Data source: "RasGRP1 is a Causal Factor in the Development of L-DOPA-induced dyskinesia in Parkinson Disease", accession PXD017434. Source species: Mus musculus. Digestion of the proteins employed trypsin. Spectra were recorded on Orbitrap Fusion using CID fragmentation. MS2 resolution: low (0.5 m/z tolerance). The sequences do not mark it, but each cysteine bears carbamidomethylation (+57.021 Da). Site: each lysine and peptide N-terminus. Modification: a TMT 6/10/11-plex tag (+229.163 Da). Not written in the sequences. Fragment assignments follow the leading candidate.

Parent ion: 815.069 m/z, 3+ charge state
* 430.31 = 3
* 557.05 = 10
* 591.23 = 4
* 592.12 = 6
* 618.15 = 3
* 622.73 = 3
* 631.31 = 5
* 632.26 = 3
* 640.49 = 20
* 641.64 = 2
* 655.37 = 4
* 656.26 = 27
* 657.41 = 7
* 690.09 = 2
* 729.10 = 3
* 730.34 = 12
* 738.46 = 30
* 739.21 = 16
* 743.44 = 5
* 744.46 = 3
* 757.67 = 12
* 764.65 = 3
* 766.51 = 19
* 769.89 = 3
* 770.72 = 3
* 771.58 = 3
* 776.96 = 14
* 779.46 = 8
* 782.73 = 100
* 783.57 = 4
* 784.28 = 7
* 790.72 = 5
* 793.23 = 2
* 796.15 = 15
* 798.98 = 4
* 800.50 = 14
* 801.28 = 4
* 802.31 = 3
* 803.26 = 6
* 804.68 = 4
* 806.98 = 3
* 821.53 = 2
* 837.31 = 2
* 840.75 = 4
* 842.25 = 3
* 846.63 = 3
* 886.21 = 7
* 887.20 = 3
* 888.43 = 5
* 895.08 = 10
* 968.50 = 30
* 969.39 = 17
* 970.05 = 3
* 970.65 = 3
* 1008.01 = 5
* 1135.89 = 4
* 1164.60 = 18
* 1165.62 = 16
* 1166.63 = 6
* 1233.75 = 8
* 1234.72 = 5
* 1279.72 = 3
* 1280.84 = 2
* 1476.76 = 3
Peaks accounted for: 656.26 y5, 743.44 y6, 800.50 y7, 557.05 y10 2+, 640.49 y11 2+, 738.46 y13 2+, 895.08 y16 2+, 430.31 b2, 655.37 b4, 968.50 b7, 1164.60 b9, 591.23 y11-H3PO4 2+, 1233.75 b10-H3PO4, 730.34 b12-H3PO4 2+, 782.73 precursor-H3PO4 3+, 744.46 y6 M+1, 969.39 b7 M+1, 1165.62 b9 M+1, 1234.72 b10-H3PO4 M+1
Sequences that fit:
#1 LSPQGQQPVS[+79.9663]PQSGSPQQQR - 0.80
#2 LSPQGQQPVSPQS[+79.9663]GSPQQQR - 0.15
Protein match: Synapsin-3 (Syn3, Q8JZP2) | Taxon: Mus musculus